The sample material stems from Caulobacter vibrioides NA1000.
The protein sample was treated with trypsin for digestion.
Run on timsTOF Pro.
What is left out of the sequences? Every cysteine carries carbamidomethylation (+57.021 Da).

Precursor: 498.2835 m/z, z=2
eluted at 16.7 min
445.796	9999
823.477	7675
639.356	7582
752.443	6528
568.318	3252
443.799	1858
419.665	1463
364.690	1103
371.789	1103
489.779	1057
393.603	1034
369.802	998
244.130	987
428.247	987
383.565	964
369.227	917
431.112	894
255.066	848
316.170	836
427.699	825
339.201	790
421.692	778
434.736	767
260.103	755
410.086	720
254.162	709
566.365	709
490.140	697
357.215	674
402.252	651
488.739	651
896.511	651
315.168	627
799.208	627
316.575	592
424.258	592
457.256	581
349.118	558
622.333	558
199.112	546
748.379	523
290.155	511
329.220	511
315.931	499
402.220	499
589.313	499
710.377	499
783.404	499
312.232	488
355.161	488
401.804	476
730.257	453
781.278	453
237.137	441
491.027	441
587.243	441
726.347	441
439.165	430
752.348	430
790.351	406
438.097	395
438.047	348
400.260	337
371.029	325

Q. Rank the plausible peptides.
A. TAALAAQPRP
Reliability: near certain

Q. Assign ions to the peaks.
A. 369.227 [y3] | 568.318 [y5] | 639.356 [y6] | 752.443 [y7] | 823.477 [y8] | 244.130 [b3] | 357.215 [b4] | 428.247 [b5] | 254.162 [y2-18] | 622.333 [y6-17] | 339.201 [b4-18] | 329.220 [a4] | 489.779 [p-17^2]

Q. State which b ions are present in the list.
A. b3, b4 and b5.

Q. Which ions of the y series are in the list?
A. y3, y5, y6, y7 and y8.

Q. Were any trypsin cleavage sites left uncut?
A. No missed cleavages.